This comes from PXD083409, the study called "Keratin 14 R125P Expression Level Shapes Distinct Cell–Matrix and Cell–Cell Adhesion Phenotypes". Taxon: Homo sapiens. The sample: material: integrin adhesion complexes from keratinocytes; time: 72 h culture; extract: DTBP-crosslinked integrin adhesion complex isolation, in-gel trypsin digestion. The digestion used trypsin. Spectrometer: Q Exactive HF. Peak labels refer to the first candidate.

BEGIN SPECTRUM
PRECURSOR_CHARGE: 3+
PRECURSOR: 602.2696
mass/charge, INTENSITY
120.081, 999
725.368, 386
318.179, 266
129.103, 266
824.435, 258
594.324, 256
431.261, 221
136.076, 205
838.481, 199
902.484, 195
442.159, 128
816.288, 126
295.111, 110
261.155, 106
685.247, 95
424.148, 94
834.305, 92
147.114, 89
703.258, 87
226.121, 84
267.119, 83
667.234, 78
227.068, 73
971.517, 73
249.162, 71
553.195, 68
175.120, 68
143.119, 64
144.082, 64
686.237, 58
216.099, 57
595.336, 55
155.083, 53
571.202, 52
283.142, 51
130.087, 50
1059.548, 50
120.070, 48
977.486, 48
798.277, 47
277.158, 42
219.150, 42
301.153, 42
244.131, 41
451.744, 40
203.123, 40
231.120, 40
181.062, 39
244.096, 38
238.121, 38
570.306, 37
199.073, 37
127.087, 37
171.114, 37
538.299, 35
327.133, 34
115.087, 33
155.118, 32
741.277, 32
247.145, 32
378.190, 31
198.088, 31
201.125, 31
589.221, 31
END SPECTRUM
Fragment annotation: 147.11 [y1 +K]; 261.16 [y2 +N]; 318.18 [y3 +G]; 431.26 [y4 +L]; 594.32 [y5 +Y]; 725.37 [y6 +M]; 824.44 [y7 +V]; 971.52 [y8 +F]; 589.22 [b6]; 703.26 [b7 +N]; 834.31 [b8 +M]; 129.10 [y1-H2O]; 130.09 [y1-NH3]; 244.13 [y2-NH3]; 301.15 [y3-NH3]; 227.07 [b2-H2O]; 442.16 [b5-H2O]; 571.20 [b6-H2O]; 685.25 [b7-H2O]; 686.24 [b7-NH3]; 816.29 [b8-H2O]; 143.12 [internal LG-CO]; 171.11 [internal LG]; 198.09 [internal GGT-H2O]; 216.10 [internal GGT]; 219.15 [internal FV-CO]; 244.10 [internal EN]; 247.15 [internal FV]; 249.16 [internal YL-CO]; 267.12 [internal MY-CO]; 277.16 [internal YL]; 295.11 [internal MY]; 378.19 [internal MFV]; 120.08 [imm. F]; 136.08 [imm. Y]
Possible sequences:
1. EN(+0.98)GGTENMFVMYLGNK | high
PTMs: deamidation on N2
Chemical formula: C77H117N19O27S2
Cleavages seen: 10 of 15
Protein match: Laminin subunit alpha-3 (LAMA3, Q16787)
Protein positions: 2427-2442
Observed mass: 1803.787 Da